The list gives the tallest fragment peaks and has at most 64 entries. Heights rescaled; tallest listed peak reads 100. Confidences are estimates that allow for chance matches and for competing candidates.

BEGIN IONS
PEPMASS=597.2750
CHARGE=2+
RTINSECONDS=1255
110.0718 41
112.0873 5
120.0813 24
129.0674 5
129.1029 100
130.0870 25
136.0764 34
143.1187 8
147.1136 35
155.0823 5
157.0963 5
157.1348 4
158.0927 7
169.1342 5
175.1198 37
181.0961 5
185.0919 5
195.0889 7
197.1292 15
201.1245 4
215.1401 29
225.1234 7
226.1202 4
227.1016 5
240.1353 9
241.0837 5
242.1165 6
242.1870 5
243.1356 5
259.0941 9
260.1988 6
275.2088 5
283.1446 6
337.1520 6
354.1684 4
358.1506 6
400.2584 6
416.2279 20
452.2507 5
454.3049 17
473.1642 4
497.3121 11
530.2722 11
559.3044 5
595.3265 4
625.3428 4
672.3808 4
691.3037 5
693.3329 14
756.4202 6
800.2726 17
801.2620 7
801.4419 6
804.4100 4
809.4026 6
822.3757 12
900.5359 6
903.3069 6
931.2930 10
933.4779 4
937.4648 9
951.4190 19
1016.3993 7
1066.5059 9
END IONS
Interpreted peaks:
- y1 +R, 175.1198
- y4 +PSG, 416.2279
- y5 +N, 530.2722
- y6 +Y, 693.3329
- y7 +E, 822.3757
- y8 +E, 951.4190
- b2 +EI, 243.1356
- y1-NH3, 158.0927
- b2-H2O, 225.1234
- b3-H2O, 354.1684
- a2, 215.1401
- PSG internal, 242.1165
- Imm-R-NH3, 112.0873
- Imm-Y, 136.0764
Matches:
1. EIEEYNPSGR, probability 0.99
Theoretical neutral mass: 1192.5360 Da
Share of listed intensity explained: 29%
Backbone bonds with an ion: 6 of 9
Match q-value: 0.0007
Precursor neutral mass: 1192.535 Da
Residues the ladder does not order: E1-I2, P7-G9

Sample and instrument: The protease here was trypsin. Acquired with HCD fragmentation.